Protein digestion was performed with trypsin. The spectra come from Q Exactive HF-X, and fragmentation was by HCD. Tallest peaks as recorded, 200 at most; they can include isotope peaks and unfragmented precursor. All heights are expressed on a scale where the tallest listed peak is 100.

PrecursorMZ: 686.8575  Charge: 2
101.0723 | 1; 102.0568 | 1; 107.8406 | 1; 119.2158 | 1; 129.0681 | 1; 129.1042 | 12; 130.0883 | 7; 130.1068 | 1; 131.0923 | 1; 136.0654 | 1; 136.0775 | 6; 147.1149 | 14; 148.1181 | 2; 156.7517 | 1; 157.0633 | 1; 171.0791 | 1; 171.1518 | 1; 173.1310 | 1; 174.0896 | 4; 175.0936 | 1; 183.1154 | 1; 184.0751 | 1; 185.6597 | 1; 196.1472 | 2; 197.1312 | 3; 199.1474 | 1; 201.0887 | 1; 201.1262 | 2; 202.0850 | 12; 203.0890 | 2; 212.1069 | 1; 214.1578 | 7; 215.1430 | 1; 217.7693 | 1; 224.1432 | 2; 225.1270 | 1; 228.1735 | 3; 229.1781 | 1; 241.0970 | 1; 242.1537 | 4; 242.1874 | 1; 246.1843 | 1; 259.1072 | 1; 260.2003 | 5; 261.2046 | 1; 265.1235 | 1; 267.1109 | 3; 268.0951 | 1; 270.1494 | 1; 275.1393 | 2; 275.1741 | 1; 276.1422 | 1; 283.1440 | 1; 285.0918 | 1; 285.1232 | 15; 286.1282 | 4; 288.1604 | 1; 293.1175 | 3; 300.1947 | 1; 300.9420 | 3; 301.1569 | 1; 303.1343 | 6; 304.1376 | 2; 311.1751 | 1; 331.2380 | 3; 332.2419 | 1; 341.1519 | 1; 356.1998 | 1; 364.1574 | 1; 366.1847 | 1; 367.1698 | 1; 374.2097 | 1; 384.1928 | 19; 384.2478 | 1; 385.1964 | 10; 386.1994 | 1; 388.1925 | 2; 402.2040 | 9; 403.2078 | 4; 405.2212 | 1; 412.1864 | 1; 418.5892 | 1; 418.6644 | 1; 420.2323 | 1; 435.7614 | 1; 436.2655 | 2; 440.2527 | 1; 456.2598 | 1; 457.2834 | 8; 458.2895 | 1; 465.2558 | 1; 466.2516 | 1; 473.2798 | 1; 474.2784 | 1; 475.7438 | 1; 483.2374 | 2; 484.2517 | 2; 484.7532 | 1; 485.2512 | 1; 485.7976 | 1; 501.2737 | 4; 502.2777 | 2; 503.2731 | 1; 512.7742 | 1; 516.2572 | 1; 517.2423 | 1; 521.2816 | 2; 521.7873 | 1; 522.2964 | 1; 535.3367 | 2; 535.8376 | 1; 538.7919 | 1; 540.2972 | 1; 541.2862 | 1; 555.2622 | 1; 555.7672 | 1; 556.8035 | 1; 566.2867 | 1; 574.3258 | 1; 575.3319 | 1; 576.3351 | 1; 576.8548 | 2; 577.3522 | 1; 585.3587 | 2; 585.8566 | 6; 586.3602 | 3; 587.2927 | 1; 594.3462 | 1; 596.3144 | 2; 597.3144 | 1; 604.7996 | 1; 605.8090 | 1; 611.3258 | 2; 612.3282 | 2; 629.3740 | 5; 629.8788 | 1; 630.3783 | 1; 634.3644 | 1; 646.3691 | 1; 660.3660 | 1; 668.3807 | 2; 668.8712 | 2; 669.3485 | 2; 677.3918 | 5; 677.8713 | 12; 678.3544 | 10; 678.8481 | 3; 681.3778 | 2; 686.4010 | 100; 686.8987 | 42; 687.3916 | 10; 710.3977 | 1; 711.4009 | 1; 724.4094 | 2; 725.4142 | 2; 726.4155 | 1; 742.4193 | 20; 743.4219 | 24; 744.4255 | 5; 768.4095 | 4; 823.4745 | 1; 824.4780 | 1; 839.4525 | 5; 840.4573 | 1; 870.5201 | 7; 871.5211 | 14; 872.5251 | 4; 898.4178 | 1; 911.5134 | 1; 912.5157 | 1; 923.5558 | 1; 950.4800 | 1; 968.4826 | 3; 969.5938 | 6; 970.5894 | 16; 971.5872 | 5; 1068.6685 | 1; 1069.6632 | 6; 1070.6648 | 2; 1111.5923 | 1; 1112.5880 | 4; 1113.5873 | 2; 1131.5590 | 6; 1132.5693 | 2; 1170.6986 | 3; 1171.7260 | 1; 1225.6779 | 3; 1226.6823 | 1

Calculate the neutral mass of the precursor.
1371.700 Da, which is the difference m/z − 1.00728 multiplied by 2.

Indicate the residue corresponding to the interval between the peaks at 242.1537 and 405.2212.
The spacing of 163.0675 matches tyrosine (Y), whose residue mass is 163.0633.

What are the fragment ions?
147.1149 -> y1, 246.1843 -> y2, 457.2834 -> y4, 594.3462 -> y5, 681.3778 -> y6, 768.4095 -> y7, 839.4525 -> y8, 420.2323 -> y8++, 968.4826 -> y9, 1131.5590 -> y10, 566.2867 -> y10++, 242.1537 -> b2, 405.2212 -> b3, 129.1042 -> y1-H2O, 130.0883 -> y1-NH3, 228.1735 -> y2-H2O, 440.2527 -> y4-NH3, 950.4800 -> y9-H2O, 475.7438 -> y9-H2O++, 224.1432 -> b2-H2O, 225.1270 -> b2-NH3, 388.1925 -> b3-NH3, 516.2572 -> b4-H2O, 517.2423 -> b4-NH3, 587.2927 -> b5-H2O, 898.4178 -> b8-H2O, 555.2622 -> b10-H2O++, 604.7996 -> b11-H2O++, 101.0723 -> a1, 214.1578 -> a2, 102.0568 -> immonium E, 136.0775 -> immonium Y, 130.1068 -> y1-H2O isotope, 131.0923 -> y1-NH3 isotope, 148.1181 -> y1 isotope, 229.1781 -> y2-H2O isotope, 458.2895 -> y4 isotope, 555.7672 -> b10-H2O++ isotope, 840.4573 -> y8 isotope, 1132.5693 -> y10 isotope

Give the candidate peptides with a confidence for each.
QLYEASSHPNVK
Reliability: 99%

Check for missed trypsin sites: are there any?
None present.

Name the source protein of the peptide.
Nucleoid-associated protein (MX635_04515, A0AAW8R767, Carnobacterium divergens), residues 95 to 106 (other genes whose proteins hold it: 1).

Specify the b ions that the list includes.
b2 and b3.